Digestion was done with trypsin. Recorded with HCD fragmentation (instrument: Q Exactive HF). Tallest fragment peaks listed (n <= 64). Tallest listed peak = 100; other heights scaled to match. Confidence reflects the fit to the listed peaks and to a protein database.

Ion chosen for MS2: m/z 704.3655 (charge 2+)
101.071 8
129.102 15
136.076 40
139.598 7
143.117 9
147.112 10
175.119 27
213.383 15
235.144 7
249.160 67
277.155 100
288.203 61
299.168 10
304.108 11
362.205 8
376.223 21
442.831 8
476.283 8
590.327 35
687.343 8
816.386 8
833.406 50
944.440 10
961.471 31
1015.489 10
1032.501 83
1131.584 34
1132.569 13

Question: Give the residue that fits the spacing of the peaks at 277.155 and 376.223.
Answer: Spacing 99.068 -> valine (V), residue mass 99.068.

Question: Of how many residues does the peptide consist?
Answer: A total of 12 residues.

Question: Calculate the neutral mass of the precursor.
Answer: Neutral mass = 2 × (m/z − 1.00728) = 1406.716 Da.

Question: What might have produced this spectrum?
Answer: IYVAQQDNSTLR
Match probability: 99%

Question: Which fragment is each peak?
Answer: immonium Q (101.07), immonium Y (136.08), y1 (175.12), a2 (249.16), b2 (277.16), y2 (288.20), b3 (376.22), y4 (476.28), y5 (590.33), y6-18 (687.34), y7-17 (816.39), y7 (833.41), y8-17 (944.44), y8 (961.47), y9-17 (1015.49), y9 (1032.50), y10 (1131.58)